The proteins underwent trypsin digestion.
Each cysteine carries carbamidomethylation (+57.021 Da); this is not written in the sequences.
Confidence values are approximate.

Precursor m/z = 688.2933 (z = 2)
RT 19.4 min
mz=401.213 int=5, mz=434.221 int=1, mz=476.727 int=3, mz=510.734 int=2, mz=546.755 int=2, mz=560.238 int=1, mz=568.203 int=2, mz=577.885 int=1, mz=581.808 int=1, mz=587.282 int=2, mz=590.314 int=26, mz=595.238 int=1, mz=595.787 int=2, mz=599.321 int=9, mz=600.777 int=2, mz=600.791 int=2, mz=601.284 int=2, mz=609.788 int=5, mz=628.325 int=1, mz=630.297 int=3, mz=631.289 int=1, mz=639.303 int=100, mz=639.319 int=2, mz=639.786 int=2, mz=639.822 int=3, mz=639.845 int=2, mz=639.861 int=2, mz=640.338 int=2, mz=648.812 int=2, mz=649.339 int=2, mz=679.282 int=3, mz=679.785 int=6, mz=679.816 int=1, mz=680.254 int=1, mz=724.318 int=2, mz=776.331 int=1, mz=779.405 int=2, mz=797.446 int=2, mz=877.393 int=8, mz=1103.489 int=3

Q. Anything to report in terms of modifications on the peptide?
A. Yes, the peptide carries phosphorylation on S4 and phosphorylation on S8.

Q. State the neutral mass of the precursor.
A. 1374.572 Da, found by subtracting 1.00728 from the m/z and multiplying the difference by 2.

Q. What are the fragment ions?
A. 401.213 is y3 +PER; 568.203 is y4 +S(ph); 724.318 is y5 +R; 595.238 is y9++; 510.734 is y8-H3PO4++; 595.787 is y10-H3PO4++; 877.393 is b8-H3PO4; 1103.489 is b10-H3PO4; 639.303 is prec-H3PO4++; 679.282 is prec-H2O++; 679.785 is prec-NH3++

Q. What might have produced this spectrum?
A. SVAS(ph)LNRS(ph)PER
Chance of being right: 0.98

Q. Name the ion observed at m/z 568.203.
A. Peak at m/z 568.203, assigned y4: the last 4 residues (SPER), charge 1+.

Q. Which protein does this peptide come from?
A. Tyrosine-protein phosphatase non-receptor type 13 (PTPN13, Q12923), residues 1026 to 1036.

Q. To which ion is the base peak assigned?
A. m/z 639.303 = prec-H3PO4++; the whole peptide after loss of phosphoric acid.